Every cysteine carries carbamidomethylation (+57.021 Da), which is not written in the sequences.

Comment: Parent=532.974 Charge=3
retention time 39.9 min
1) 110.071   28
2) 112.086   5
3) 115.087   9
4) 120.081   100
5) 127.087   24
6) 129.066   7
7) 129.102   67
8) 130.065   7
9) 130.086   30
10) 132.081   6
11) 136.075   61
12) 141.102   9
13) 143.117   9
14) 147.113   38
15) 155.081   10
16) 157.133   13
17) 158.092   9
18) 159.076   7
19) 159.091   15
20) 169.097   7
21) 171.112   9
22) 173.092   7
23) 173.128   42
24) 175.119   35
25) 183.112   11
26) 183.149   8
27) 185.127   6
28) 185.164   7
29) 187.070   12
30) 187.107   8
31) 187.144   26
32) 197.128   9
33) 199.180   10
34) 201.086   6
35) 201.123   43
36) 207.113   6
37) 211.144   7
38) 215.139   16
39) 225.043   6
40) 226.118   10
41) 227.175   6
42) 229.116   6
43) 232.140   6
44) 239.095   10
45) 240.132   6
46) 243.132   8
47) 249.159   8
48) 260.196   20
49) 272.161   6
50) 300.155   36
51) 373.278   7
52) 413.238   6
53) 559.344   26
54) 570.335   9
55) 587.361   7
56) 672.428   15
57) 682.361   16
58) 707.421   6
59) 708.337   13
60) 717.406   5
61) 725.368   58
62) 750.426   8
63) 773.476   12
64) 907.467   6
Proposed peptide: RPK(carb)AGGDVTLGELLK 70% or (carb)-RPKAGGDVTLGELLK 10% or anything else 20%
Precursor neutral mass: 1595.900 Da
Ions assigned, assuming the first: 129.102 -> y1-18; 725.368 -> b7; 147.113 -> y1; 300.155 -> internal LGE; 130.086 -> y1-17; 187.144 -> y3^2+; 559.344 -> y5; 260.196 -> y2; 672.428 -> y6; 708.337 -> b7-17; 773.476 -> y7; 373.278 -> y3; 413.238 -> internal LGEL; 272.161 -> internal TLG; 907.467 -> b9-18; 112.086 -> Imm-R-17

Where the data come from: Cleaved with trypsin. Ions fragmented via HCD.